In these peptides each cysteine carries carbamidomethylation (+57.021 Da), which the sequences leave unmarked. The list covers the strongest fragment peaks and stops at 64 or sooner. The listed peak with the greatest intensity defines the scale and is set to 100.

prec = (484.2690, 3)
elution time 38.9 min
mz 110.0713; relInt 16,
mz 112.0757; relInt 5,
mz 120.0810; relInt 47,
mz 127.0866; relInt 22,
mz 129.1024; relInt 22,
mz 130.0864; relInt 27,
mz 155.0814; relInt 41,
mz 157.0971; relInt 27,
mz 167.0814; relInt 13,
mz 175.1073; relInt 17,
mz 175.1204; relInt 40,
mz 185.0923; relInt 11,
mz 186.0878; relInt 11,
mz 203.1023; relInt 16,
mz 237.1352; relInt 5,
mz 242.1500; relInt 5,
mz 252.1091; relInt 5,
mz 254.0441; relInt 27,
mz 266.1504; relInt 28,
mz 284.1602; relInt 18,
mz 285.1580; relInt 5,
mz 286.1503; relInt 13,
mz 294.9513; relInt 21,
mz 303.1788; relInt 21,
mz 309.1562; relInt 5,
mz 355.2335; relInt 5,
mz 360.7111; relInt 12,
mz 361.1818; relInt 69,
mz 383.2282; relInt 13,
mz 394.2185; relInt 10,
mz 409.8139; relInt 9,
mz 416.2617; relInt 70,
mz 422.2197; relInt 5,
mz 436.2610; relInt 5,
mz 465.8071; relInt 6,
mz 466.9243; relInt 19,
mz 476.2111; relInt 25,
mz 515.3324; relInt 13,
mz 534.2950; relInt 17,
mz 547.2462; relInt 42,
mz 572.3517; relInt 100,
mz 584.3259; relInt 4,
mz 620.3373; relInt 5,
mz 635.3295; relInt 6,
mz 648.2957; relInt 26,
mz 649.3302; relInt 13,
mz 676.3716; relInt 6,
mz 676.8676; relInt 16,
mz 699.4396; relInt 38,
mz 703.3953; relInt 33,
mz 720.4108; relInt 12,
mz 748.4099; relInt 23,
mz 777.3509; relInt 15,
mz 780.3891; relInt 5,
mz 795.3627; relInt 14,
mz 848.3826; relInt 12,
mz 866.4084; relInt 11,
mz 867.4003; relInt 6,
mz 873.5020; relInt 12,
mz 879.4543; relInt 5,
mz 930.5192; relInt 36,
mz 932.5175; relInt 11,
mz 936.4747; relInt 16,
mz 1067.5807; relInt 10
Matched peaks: 572.3517 y5 | 416.2617 y3 | 175.1204 y1 | 930.5192 y9 | 703.3953 y6 | 157.0971 b2 | 748.4099 b8 | 129.1024 a2 | 303.1788 y2 | 534.2950 y10(2+) | 936.4747 b10 | 110.0713 imm(H) | 515.3324 y4 | 286.1503 y2-NH3 | 873.5020 y8 | 186.0878 internal GQ | 1067.5807 y10 | 635.3295 b7 | 676.3716 y13(2+) | 285.1580 b3 | 242.1500 internal IQ | 422.2197 internal GQVH | 879.4543 b9 | 252.1091 internal HGG | 237.1352 internal VH
Shortlist:
1. VGQVHGGLMGVIQR	0.99
Modified residues: none; Theoretical neutral mass: 1449.7875 Da; Matched intensity: 43%; Source protein: Glycerol-3-phosphate acyltransferase 4 (GPAT4, Q86UL3); Observed mass: 1449.785 Da; Order not fixed by the main ion series: none

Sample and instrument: Organism of origin: Homo sapiens. Frag. method: HCD.